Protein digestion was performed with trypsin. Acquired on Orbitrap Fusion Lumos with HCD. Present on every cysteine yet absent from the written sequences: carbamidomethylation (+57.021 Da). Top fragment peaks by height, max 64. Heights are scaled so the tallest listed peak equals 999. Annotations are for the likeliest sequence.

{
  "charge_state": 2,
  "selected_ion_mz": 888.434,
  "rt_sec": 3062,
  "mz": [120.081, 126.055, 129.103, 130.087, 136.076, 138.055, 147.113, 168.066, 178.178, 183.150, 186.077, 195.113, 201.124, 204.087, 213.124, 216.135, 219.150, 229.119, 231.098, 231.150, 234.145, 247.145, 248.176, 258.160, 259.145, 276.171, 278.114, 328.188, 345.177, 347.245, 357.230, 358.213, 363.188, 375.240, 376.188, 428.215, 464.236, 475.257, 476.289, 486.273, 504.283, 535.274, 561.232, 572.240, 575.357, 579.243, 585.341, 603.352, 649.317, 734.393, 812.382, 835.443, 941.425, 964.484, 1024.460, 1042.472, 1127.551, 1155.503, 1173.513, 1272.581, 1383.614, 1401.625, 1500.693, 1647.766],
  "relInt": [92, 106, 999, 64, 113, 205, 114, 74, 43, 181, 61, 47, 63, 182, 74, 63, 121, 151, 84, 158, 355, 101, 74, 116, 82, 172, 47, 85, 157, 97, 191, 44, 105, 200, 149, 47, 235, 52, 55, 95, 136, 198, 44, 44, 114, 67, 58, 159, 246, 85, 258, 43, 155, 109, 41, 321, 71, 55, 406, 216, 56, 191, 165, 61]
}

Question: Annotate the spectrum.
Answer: 120.081 -> imm(F), 129.103 -> y1-H2O, 130.087 -> y1-NH3, 136.076 -> imm(Y), 147.113 -> y1, 201.124 -> internal VE-CO, 216.135 -> y2-H2O, 219.150 -> internal FV-CO, 229.119 -> internal VE, 231.098 -> internal TE, 234.145 -> y2, 247.145 -> internal FV, 248.176 -> a2, 258.160 -> b2-H2O, 259.145 -> b2-NH3, 276.171 -> b2, 278.114 -> internal YN, 328.188 -> internal VEV, 345.177 -> y3-H2O, 347.245 -> a3, 357.230 -> b3-H2O, 358.213 -> b3-NH3, 363.188 -> y3, 375.240 -> b3, 376.188 -> internal FVE, 464.236 -> y4, 475.257 -> internal FVEV, 476.289 -> a4, 486.273 -> b4-H2O, 504.283 -> b4, 535.274 -> y5, 575.357 -> a5, 585.341 -> b5-H2O, 603.352 -> b5, 649.317 -> y6, 734.393 -> b6, 812.382 -> y7, 835.443 -> b7, 941.425 -> y8, 964.484 -> b8, 1024.460 -> y9-H2O, 1042.472 -> y9, 1127.551 -> b9, 1155.503 -> y10-H2O, 1173.513 -> y10, 1272.581 -> y11, 1383.614 -> y12-H2O, 1401.625 -> y12, 1500.693 -> y13, 1647.766 -> y14

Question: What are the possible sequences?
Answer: KFVEVMTEYNATQ[+0.9840]SK
Conf.: 99%
Other candidates: n/a

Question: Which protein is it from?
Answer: Syntaxin-1B (STX1B, P61266, Homo sapiens), residues 125 to 139 (not unique: other genes encoding it, 2).

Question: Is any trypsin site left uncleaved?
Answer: After K1; 1 in total.

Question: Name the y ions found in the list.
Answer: y1, y2, y3, y4, y5, y6, y7, y8, y9, y10, y11, y12, y13 and y14.